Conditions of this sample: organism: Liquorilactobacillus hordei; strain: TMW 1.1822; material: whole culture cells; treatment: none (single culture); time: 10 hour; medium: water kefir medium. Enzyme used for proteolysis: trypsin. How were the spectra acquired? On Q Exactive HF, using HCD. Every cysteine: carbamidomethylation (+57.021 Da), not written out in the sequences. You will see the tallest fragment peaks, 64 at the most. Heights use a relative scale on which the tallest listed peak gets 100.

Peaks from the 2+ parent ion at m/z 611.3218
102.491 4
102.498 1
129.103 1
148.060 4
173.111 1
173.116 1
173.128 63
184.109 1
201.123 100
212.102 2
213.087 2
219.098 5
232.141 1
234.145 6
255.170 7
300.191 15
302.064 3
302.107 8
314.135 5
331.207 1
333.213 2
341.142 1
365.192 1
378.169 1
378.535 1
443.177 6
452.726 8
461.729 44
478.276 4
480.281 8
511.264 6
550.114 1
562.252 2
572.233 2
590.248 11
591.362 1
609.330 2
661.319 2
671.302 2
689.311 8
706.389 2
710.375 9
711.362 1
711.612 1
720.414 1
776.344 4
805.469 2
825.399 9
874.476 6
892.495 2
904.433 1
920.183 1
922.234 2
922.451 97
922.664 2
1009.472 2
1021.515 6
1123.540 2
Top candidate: SLVPDTEFVSK
P(correct): 0.99
Modified residues: none | Precursor mass error: +0.1 ppm | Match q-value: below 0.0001 | Stretches of unproven order: S1-L2, S10-K11
Fragment assignments:
129.103 → y1-H2O+
173.128 → a2+
201.123 → b2+
213.087 → int. PD
234.145 → y2+
300.191 → b3+
314.135 → int. PDT
333.213 → y3+
378.169 → int. TEF
443.177 → int. PDTE
452.726 → y8-H2O++
461.729 → y8++
480.281 → y4+
511.264 → y9++
590.248 → int. PDTEF
609.330 → y5+
689.311 → int. PDTEFV
710.375 → y6+
825.399 → y7+
904.433 → y8-H2O+
922.451 → y8+
1021.515 → y9+